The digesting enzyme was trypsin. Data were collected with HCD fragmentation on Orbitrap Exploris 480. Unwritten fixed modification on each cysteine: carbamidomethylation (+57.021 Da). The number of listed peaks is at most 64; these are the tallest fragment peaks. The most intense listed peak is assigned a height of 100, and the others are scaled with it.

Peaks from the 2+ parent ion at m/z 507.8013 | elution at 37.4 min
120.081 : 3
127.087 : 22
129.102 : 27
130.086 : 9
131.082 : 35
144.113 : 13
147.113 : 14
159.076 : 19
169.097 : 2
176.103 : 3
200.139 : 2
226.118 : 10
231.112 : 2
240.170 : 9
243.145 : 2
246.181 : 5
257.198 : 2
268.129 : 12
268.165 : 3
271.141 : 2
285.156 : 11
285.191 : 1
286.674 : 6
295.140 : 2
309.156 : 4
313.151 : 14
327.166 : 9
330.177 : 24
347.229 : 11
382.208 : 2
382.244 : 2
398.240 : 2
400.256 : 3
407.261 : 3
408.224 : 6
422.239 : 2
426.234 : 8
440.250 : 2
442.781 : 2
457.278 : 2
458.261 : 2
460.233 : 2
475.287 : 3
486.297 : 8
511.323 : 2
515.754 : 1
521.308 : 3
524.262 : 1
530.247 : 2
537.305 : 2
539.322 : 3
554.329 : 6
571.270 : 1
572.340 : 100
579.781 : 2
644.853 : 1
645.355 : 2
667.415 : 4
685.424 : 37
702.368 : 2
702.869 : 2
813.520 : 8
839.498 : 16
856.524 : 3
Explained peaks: 147.113 is y1, 246.181 is y2, 347.229 is y3, 475.287 is y4, 572.340 is y5, 286.674 is y5^2, 685.424 is y6, 813.520 is y7, 407.261 is y7^2, 442.781 is y8^2, 330.177 is b3, 129.102 is y1-18, 130.086 is y1-17, 457.278 is y4-18, 458.261 is y4-17, 554.329 is y5-18, 667.415 is y6-18, 313.151 is b3-17, 426.234 is b4-17, 200.139 is int(AK), 226.118 is int(PQ), 309.156 is int(PQT-18), 327.166 is int(PQT), 440.250 is int(LPQT)
Leading candidate: [Carbamyl]-SAKLPQTVK (65%); or SAK[Carbamyl]LPQTVK (25%)